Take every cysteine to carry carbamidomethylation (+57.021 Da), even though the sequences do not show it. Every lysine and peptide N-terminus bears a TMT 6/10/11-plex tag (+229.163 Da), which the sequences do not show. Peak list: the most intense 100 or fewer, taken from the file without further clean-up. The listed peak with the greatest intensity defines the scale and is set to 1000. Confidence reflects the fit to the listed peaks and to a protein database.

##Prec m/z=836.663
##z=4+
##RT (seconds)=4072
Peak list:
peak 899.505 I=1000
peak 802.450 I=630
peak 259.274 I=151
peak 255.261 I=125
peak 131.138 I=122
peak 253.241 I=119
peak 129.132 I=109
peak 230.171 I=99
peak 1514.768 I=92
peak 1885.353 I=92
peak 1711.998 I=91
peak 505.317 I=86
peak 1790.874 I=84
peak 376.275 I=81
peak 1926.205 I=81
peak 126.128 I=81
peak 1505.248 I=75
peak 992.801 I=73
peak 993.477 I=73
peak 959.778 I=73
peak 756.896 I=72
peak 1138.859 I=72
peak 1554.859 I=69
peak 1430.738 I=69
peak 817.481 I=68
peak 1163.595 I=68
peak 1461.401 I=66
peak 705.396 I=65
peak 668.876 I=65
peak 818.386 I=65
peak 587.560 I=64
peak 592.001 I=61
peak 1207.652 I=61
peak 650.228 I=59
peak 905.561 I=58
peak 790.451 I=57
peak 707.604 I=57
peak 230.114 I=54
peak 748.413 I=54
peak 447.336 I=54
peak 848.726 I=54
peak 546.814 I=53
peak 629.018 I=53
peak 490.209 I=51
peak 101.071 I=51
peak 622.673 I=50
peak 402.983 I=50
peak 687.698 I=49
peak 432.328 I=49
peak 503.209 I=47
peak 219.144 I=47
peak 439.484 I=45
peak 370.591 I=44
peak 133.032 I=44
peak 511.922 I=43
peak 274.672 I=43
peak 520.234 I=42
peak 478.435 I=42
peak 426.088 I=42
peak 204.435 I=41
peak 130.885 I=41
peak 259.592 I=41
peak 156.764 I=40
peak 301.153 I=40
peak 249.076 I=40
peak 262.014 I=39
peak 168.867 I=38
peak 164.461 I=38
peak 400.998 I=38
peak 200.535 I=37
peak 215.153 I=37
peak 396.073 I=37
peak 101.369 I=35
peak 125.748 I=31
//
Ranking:
* DKDMGSAHEDSAQEGQTQAPPAEEK, probable, 90%
Matched intensity: 40%
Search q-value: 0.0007
Measured neutral mass: 3342.623 Da
Peak labels:
mz,ion
101.071,immonium Q
126.128,tag reporter
129.132,tag reporter
131.138,tag reporter
230.171,whole tag
301.153,int(TQA)
376.275,y1
505.317,y2
705.396,y4
802.450,y5
817.481,b3
899.505,y6

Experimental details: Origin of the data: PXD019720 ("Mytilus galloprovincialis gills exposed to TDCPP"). Source organism: Mytilus galloprovincialis. Recorded for this sample: run type: fraction series; material: gills; mixed conditions: control, solvent control (acetone) and TDCPP 10 µg/L at 7 and 28 days; extract: high pH reversed-phase peptide fraction; fraction: fraction 3. The enzyme used for digestion was trypsin. Measured on LTQ Orbitrap Elite.